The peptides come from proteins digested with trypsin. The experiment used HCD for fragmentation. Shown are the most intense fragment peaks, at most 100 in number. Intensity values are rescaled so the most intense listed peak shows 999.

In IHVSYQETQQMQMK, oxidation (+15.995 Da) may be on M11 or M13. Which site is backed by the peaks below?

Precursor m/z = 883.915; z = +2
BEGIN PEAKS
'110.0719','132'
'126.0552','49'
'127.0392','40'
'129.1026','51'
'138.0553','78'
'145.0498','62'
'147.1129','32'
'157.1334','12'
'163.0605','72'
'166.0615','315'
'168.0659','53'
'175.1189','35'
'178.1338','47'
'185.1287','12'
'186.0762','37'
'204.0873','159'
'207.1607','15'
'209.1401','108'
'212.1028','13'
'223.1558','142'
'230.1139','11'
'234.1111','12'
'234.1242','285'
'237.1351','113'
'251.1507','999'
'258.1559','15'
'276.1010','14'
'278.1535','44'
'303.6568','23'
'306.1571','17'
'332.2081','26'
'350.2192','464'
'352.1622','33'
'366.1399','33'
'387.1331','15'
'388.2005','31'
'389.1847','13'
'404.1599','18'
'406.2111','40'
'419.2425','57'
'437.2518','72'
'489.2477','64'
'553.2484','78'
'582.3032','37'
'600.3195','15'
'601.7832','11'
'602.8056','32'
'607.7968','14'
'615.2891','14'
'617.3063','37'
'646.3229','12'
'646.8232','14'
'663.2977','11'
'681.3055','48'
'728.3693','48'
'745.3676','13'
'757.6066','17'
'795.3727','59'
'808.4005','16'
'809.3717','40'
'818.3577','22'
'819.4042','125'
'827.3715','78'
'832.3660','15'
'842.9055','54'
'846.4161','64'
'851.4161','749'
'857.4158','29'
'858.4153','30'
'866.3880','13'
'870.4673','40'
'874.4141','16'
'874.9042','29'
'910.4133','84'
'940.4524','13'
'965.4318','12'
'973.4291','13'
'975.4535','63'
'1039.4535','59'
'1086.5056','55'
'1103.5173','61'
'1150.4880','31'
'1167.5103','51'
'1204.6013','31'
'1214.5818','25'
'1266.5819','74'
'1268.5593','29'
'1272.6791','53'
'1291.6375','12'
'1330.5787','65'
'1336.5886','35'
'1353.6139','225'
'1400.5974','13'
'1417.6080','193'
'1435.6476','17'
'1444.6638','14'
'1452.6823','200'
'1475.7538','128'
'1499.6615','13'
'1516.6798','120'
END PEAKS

Compatible with y2 at 278.1535 and y3 at 406.2111: M11. Not compatible: M13. With the modification at M11, the peptide reads IHVSYQETQQM(ox)QMK.

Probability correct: 99%
Peaks accounted for:
Imm-H	110.07
y1-H2O	129.10
y1	147.11
int(HV-CO)	209.14
int(TQ-H2O)	212.10
a2	223.16
int(TQ)	230.11
int(HV)	237.14
b2	251.15
int(QM(ox))	276.10
y2	278.15
b3-H2O	332.21
b3	350.22
y3-H2O	388.20
y3-NH3	389.18
int(QQM(ox))	404.16
y3	406.21
b4-H2O	419.24
b4	437.25
y4-CH4SO	489.25
y4	553.25
b5-H2O	582.30
b5	600.32
b10 2+	607.80
y5-CH4SO	617.31
y5	681.31
b6	728.37
y6-CH4SO	745.37
y13-CH4SO 2+	795.37
y6	809.37
y13 2+	827.37
y7-CH4SO	846.42
b7	857.42
b7 isotope	858.42
parent-H2O 2+	874.90
y7	910.41
b8-H2O	940.45
y8-CH4SO	975.45
y8	1039.45
y9-CH4SO	1103.52
y9-NH3	1150.49
y9	1167.51
b10	1214.58
y10-CH4SO	1266.58
y10	1330.58
y11-CH4SO	1353.61
y11	1417.61
y12-CH4SO	1452.68
y12-NH3	1499.66
y12	1516.68